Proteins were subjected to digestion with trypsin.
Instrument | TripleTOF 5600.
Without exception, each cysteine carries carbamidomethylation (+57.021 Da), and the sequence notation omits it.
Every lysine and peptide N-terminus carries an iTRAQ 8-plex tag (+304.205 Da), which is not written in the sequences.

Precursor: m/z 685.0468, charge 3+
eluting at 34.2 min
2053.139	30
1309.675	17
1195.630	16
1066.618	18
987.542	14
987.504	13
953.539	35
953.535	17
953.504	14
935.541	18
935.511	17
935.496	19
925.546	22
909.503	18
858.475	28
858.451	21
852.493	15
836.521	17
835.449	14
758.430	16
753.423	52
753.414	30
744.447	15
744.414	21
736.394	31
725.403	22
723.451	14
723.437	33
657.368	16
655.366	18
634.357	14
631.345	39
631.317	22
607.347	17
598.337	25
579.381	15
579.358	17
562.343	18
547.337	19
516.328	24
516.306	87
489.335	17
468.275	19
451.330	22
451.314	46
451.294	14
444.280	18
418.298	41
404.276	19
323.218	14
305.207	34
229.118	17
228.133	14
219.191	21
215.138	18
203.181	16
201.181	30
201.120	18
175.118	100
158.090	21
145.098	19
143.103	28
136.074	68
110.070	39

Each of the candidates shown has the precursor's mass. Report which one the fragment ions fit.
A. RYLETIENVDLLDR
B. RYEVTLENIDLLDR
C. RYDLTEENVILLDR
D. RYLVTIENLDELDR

RYEVTLENIDLLDR, choice B. Matching b and y ions: 3 for A, 12 for B, 4 for C and 2 for D.

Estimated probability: 0.99
Annotation:
imm Y: 136.074
y1-NH3: 158.090
y1: 175.118
b5-H2O 2+: 468.275
y4: 516.306
b7 2+: 598.337
b2-NH3: 607.347
y5: 631.345
b8 2+: 655.366
b3-NH3: 736.394
y6: 744.414
b3: 753.423
b4-NH3: 835.449
b4: 852.493
y7: 858.475
a5: 925.546
b5-H2O: 935.511
b5: 953.535
y8: 987.504
b6: 1066.618
precursor: 2053.139